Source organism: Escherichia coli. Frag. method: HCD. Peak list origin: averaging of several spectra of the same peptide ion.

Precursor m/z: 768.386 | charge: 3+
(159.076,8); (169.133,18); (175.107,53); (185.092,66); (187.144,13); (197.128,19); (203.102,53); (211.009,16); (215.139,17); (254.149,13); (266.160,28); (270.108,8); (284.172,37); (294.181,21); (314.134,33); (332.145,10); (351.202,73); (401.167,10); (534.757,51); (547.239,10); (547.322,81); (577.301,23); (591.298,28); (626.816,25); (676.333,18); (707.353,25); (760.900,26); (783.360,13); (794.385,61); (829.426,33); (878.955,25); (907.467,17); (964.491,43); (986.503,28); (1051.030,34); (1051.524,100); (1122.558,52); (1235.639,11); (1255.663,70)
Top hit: TTESQVHRELASGLSC[+57.0215]PVGFK
Confidence in the match: 99%
Modified residues: carbamidomethylation on C16
Elemental formula: C98H159N29O33S
Calculated monoisotopic mass: 2302.1376 Da
Share of listed intensity explained: 82%
Source protein: Phospho-2-dehydro-3-deoxyheptonate aldolase, Phe-sensitive (aroG, P0AB91)
Residues: 166-186
Residues whose order the peaks leave open: S4-Q5, R8-E9, P17-V18, F20-K21
Assignments: 294.181 = y2, 351.202 = y3, 547.322 = y5, 707.353 = y6, 794.385 = y7, 907.467 = y8, 964.491 = y9, 1051.524 = y10, 1122.558 = y11, 1235.639 = y12, 760.900 = y14^2, 829.426 = y15^2, 878.955 = y16^2, 986.503 = y18^2, 1051.030 = y19^2, 203.102 = b2, 332.145 = b3, 547.239 = b5, 783.360 = b7, 534.757 = b9^2, 591.298 = b10^2, 626.816 = b11^2, 185.092 = b2-18, 314.134 = b3-18, 401.167 = b4-18, 175.107 = a2, 159.076 = internal AS, 169.133 = internal PV-28, 197.128 = internal PV, 254.149 = internal PVG